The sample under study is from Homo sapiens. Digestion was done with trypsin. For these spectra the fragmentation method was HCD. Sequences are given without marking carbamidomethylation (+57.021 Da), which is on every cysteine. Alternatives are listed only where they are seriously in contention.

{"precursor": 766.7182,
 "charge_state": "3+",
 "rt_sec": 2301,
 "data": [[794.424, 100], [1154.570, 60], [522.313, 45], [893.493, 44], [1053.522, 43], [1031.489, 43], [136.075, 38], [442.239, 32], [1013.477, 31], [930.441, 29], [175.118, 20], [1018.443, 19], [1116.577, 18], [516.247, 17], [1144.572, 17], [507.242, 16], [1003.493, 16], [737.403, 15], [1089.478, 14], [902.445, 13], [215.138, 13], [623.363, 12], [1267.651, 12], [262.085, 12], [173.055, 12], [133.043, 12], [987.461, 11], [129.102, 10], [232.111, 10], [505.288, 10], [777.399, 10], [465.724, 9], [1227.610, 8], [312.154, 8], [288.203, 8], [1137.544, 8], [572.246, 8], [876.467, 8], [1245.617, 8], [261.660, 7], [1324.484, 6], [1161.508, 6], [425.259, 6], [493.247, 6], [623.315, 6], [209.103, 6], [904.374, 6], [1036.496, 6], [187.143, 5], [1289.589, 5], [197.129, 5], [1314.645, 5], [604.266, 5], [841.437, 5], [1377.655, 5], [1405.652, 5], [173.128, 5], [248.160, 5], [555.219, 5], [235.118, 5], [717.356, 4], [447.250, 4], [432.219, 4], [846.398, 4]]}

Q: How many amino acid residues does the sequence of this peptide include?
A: Peptide length = 20 residues.

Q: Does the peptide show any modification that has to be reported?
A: Yes, specifically carbamylation on the N-terminus.

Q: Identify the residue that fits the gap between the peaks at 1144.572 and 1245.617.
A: The observed gap, 101.045, agrees with the residue mass of threonine (T), 101.048.

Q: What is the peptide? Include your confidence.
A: [+43.0058]-EIRPGGNYTITCVGNTPHLR
Match confidence: high

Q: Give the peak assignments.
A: {"133.04": "imm C(cam)", "136.08": "imm Y", "173.06": "b1", "175.12": "y1", "187.14": "int(TI-CO)", "197.13": "int(TI-H2O)", "215.14": "int(TI)", "235.12": "int(PH)", "261.66": "y4++", "262.09": "int(TC)", "288.20": "y2", "425.26": "y3", "442.24": "b3", "447.25": "y8++", "465.72": "b8++", "505.29": "y4-NH3", "507.24": "b9-H2O++", "516.25": "b9++", "522.31": "y4", "623.32": "b11++", "623.36": "y5", "737.40": "y6", "777.40": "y7-NH3", "794.42": "y7", "876.47": "y8-NH3", "893.49": "y8", "902.45": "a8", "930.44": "b8", "1003.49": "a9", "1013.48": "b9-H2O", "1031.49": "b9", "1036.50": "y9-NH3", "1053.52": "y9", "1116.58": "a10", "1137.54": "y10-NH3", "1144.57": "b10", "1154.57": "y10", "1227.61": "b11-H2O", "1245.62": "b11", "1267.65": "y11", "1377.66": "a12", "1405.65": "b12"}

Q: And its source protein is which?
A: Titin (TTN, Q8WZ42), residues 7237 to 7256.

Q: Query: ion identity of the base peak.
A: The signal at m/z 794.424 corresponds to y7, namely the last 7 residues (GNTPHLR), charge 1+.

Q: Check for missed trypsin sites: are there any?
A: No site was missed.

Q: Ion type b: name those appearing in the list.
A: b1, b3, b8, b9, b10, b11 and b12.